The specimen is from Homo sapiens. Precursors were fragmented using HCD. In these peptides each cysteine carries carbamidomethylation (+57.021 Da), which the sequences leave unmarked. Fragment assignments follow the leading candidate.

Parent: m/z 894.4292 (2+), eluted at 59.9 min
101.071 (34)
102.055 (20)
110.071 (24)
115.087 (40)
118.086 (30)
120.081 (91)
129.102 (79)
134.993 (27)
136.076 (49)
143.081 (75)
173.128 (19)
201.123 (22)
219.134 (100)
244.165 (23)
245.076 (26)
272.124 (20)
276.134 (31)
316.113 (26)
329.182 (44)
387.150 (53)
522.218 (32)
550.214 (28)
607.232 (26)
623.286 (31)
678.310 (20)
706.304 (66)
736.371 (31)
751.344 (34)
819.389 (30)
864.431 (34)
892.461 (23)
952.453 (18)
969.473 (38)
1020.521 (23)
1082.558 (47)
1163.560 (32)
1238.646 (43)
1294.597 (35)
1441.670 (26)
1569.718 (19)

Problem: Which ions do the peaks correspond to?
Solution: 118.086 -> y1 +V | 219.134 -> y2 +T | 969.473 -> y8 | 1082.558 -> y9 +I | 1238.646 -> y11 +GV | 143.081 -> b2 +AA | 272.124 -> b3 +E | 387.150 -> b4 +D | 550.214 -> b5 +Y | 607.232 -> b6 +G | 706.304 -> b7 +V | 819.389 -> b8 +I | 1163.560 -> b11 +KTD | 1294.597 -> b12 +M | 1441.670 -> b13 +F | 1569.718 -> b14 +Q | 201.123 -> y2-H2O | 329.182 -> y3-H2O | 115.087 -> a2 | 522.218 -> a5 | 678.310 -> a7 | 245.076 -> int ED | 276.134 -> int FQ | 316.113 -> int AED | 101.071 -> Q immonium | 102.055 -> E immonium | 120.081 -> F immonium | 136.076 -> Y immonium

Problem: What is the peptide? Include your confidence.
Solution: {"AAEDYGVIKTDMFQTV": 0.99}

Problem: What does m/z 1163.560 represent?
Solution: Peak at m/z 1163.560, assigned b11: the first 11 residues (AAEDYGVIKTD), charge 1+.

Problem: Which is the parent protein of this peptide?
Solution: Transgelin (TAGLN, Q01995), residues 100 to 115.

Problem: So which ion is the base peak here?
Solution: The identity of the m/z 219.134 peak is y2: the last 2 residues (TV), charge 1+.

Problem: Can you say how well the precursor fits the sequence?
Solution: The m/z should be 894.4297 in theory, so the error is -0.5 ppm.